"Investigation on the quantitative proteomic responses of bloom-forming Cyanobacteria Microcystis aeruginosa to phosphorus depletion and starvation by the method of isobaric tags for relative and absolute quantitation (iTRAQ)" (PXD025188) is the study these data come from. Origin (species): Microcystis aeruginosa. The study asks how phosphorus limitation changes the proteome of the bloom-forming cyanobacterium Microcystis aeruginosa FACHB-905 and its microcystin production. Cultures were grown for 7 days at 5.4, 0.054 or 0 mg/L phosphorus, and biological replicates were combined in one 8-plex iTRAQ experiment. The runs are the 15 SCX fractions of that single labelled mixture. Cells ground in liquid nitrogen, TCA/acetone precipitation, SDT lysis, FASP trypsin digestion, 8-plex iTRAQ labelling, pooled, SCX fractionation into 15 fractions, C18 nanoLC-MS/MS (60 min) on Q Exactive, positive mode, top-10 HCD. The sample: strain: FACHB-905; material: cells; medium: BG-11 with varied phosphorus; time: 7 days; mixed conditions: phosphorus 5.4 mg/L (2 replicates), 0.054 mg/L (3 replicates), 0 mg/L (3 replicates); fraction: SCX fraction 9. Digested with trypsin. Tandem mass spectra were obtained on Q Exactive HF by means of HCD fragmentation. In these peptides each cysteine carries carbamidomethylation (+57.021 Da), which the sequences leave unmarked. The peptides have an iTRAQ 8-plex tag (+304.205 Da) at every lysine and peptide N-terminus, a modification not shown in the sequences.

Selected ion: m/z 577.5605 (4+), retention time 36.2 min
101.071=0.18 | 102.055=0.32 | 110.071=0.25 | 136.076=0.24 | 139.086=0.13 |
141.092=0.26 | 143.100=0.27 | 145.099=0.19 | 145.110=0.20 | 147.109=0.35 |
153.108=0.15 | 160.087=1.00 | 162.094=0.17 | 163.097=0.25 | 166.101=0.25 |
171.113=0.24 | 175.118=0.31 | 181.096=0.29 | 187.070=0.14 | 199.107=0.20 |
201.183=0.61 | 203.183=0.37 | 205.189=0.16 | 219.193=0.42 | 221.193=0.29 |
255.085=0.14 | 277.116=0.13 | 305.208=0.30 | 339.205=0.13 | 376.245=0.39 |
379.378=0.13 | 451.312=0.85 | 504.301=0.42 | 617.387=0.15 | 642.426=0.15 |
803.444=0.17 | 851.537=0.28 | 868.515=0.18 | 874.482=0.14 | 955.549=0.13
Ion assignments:
101.071  imm. Q
102.055  imm. E
305.208  tag ion
376.245  b1+
451.312  y1+
504.301  b2+
617.387  b3+
803.444  b5+
874.482  b6+
Proposed peptides:
* AQLGEAFEFDTETLK, 0.90
PTMs: only the fixed ones
Monoisotopic mass: 2306.2256 Da
Precursor error: -5.5 ppm
Matched intensity: 27%
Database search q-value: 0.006
Protein's organism: Microcystis aeruginosa
Order not fixed by the main ion series: G4-E5, F7-L14